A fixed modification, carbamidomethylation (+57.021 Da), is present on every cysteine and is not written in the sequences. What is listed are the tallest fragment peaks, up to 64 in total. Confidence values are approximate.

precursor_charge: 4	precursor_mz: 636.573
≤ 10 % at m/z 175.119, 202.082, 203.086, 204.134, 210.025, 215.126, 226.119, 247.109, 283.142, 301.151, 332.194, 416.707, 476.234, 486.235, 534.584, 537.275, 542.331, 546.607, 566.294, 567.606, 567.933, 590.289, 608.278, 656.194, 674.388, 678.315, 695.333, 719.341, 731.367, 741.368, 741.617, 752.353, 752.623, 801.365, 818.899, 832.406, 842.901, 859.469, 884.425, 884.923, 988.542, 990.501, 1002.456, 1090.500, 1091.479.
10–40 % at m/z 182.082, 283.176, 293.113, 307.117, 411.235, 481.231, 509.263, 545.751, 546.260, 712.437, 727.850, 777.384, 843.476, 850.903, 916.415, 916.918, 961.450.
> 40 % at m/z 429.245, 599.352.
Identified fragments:
* 429.245 = y5
* 599.352 = y7
* 712.437 = y8
* 727.850 = b13++
* 850.903 = b15++
* 916.918 = b16++ iso1
* 777.384 = b14++
* 843.476 = y9
* 916.415 = b16++
* 283.176 = b3
* 678.315 = b12++
* 542.331 = y6
* 566.294 = b6
* 332.194 = y4
* 283.142 = PGAG internal
* 204.134 = y2
* 215.126 = y5++
* 567.606 = b15+++
* 990.501 = y10
* 247.109 = VM(+15.99) internal
* 719.341 = b13-NH3++
* 695.333 = b7
* 226.119 = PGA internal
Putative peptide: GPKGPEEKKDCEVVM(+15.99)MIGLPGAGK (prob. 80%) or GPKGPEEKKDCEVVMM(+15.99)IGLPGAGK (prob. 15%)
From protein: Heterogeneous nuclear ribonucleoprotein U (HNRNPU, Q00839) | Residues: 487-510 | Neutral mass: 2542.263 Da

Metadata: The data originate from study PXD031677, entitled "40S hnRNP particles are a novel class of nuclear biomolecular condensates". The biological material was derived from Homo sapiens. The digestion used trypsin.